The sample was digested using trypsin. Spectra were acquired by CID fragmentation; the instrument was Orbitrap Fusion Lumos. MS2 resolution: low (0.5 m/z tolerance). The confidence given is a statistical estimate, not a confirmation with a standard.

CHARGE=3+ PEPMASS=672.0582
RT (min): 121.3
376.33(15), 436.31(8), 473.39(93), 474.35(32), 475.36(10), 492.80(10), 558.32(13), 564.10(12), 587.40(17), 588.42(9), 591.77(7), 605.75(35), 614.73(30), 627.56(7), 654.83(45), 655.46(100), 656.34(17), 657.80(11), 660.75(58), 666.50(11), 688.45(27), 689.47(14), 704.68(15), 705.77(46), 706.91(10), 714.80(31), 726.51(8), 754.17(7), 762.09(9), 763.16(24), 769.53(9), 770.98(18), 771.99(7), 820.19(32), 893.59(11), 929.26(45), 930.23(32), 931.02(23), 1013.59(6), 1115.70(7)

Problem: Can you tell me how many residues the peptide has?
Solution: Residue count: 15.

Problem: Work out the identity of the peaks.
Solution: 376.33 -> y1 | 473.39 -> y2 | 587.40 -> y3 | 688.45 -> y4 | 627.56 -> b4 | 726.51 -> b5 | 1013.59 -> b8 | 564.10 -> b9 2+ | 614.73 -> b10 2+ | 714.80 -> b12 2+ | 820.19 -> b14 2+ | 769.53 -> y5-H2O | 654.83 -> b11-H2O 2+ | 705.77 -> b12-H2O 2+ | 666.50 -> precursor-H2O 3+ | 474.35 -> y2 iso1 | 588.42 -> y3 iso1 | 689.47 -> y4 iso1

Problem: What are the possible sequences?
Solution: [TMT6plex]-GIQVVGDDLTVTNPK[TMT6plex]
Confidence: 99%

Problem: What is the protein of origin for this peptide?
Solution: Alpha-enolase (ENO1, P06733), residues 312 to 326.

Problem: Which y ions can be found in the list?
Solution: y1, y2, y3 and y4.

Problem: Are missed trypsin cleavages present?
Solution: None were missed.

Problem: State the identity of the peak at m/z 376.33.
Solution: The signal at m/z 376.33 corresponds to y1, namely the last residue (K), charge 1+.